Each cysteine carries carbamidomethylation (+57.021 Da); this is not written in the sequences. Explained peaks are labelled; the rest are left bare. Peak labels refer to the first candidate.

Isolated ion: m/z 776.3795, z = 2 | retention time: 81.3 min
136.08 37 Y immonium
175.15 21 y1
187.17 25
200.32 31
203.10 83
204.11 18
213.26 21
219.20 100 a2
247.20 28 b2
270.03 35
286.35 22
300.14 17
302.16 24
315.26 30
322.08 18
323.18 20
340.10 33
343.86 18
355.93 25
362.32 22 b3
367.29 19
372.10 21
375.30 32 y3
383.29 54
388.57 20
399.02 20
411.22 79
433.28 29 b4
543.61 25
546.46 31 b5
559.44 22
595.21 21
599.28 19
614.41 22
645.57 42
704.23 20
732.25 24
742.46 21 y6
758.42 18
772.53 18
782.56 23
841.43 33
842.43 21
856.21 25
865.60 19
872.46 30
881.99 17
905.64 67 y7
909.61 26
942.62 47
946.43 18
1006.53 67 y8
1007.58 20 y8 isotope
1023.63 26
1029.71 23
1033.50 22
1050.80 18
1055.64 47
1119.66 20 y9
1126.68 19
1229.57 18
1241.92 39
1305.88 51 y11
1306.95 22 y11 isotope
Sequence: FVDALTYM(+15.99)GYTVR (confidence 99%)
Monoisotopic mass: 1550.7439 Da; Precursor error: +0.3 ppm; Matched intensity: 30%; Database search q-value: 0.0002; Species: Deinococcus radiodurans; Observed mass: 1550.744 Da

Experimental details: Cleavage enzyme: trypsin. The spectra were recorded with HCD fragmentation. Fragments were measured at unit resolution, so match them within 0.5 m/z.